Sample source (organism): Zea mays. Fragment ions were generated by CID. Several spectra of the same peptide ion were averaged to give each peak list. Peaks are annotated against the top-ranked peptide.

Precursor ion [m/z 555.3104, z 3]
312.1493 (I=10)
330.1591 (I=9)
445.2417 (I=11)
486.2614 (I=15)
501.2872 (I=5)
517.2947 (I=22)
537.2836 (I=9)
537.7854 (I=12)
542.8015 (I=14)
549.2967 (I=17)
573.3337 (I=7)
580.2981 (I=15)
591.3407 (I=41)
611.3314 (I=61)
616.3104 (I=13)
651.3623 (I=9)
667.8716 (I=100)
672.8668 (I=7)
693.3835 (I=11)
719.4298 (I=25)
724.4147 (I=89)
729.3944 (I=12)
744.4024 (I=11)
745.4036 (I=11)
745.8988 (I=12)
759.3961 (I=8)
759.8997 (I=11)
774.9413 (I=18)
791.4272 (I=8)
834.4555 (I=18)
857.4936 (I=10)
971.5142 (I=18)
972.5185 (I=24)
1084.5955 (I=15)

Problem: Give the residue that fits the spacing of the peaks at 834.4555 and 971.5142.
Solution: The peaks are 137.0587 apart, matching histidine (H) with residue mass 137.0589.

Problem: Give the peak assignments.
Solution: y5 = 591.3407, y6 +K = 719.4298, y7 +D = 834.4555, y8 +H = 971.5142, y8^2+ = 486.2614, y9 +I = 1084.5955, y9^2+ = 542.8015, y10^2+ +H = 611.3314, y11^2+ +L = 667.8716, y12^2+ +I = 724.4147, y13^2+ +T = 774.9413, b3 +DTI = 330.1591, b5 +LH = 580.2981, b6 +I = 693.3835, b9^2+ +HDK = 537.2836, b13^2+ = 759.3961, y5-H2O = 573.3337, b3-H2O = 312.1493, prec-H2O^3+ = 549.2967, int(PSLF) = 445.2417, int(LHIH) = 501.2872, b9^2+ 13C = 537.7854, b13^2+ 13C = 759.8997

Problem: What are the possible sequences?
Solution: {"DTILHIHDKPSLFK": "secure"}

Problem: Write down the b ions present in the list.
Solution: b3, b5, b6, b9 and b13.

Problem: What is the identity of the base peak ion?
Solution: Peak m/z 667.8716 -> y11^2+: the last 11 residues (LHIHDKPSLFK), charge 2+.

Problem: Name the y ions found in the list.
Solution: y5, y6, y7, y8, y9, y10, y11, y12 and y13.